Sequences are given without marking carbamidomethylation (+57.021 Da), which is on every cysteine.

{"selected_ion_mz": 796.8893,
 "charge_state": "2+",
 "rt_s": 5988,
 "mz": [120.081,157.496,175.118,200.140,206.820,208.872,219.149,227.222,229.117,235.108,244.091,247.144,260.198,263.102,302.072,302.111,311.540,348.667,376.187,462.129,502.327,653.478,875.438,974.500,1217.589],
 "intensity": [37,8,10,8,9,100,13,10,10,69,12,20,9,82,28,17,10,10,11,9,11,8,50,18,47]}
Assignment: DFIDQVEEDEIIK - 99%
Modifications: none
Calculated monoisotopic mass: 1591.7617 Da
Mass error: +1.5 ppm
Matched intensity: 58%
Bonds covered: 6 of 12
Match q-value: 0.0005
Protein's organism: Liquorilactobacillus hordei
Fragment matches: [(120.081, "immonium F"), (229.117, "internal-ID"), (235.108, "a(2)+"), (244.091, "internal-DQ"), (260.198, "y(2)+"), (263.102, "b(2)+"), (376.187, "b(3)+"), (502.327, "y(4)+"), (875.438, "y(7)+"), (974.500, "y(8)+"), (1217.589, "y(10)+")]

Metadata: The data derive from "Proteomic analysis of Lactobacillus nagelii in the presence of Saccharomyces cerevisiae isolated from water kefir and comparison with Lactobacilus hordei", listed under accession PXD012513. Sample details: organism: Liquorilactobacillus hordei; strain: TMW 1.1822; material: whole culture cells; treatment: none (single culture); time: 10 hour; medium: water kefir medium. The proteins underwent trypsin digestion. Acquisition: HCD on Q Exactive HF.